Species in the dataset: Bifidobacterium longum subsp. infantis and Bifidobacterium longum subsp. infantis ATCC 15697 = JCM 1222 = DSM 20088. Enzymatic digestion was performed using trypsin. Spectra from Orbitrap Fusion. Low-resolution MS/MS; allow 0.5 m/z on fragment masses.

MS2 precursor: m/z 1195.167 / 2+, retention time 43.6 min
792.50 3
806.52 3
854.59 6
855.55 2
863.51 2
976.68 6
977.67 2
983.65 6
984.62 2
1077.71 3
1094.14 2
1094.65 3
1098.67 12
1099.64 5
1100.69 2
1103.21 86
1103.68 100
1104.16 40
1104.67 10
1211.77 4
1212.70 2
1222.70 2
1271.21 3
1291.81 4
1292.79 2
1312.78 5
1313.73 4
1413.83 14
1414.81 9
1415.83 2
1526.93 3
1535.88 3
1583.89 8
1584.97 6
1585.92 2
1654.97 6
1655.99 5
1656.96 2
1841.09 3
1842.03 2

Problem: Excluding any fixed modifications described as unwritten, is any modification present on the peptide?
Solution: None.

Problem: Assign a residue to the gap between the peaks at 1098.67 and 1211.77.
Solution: For a gap of 113.10, the match is leucine or isoleucine (L/I), with residue mass 113.08.

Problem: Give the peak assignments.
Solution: 854.59 -> y8, 983.65 -> y9 +E, 1098.67 -> y10 +D, 1211.77 -> y11 +I, 1312.78 -> y12 +T, 1413.83 -> y13 +T, 1526.93 -> y14 +I, 1583.89 -> y15 +G, 792.50 -> y15^2, 1654.97 -> y16 +A, 1841.09 -> y18 +SV, 1103.21 -> y22^2, 806.52 -> b9, 863.51 -> b10 +G, 976.68 -> b11 +I, 1077.71 -> b12 +T, 1291.81 -> b14 +TI, 1535.88 -> b16 +DE, 1094.14 -> y22-H2O^2, 855.55 -> y8+i, 984.62 -> y9+i, 1099.64 -> y10+i, 1212.70 -> y11+i, 1292.79 -> b14+i, 1313.73 -> y12+i, 1414.81 -> y13+i, 1584.97 -> y15+i, 1655.99 -> y16+i, 1842.03 -> y18+i

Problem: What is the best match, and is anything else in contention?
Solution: AIPGPISVAGITTIDEPIADILGR, very strong, 99%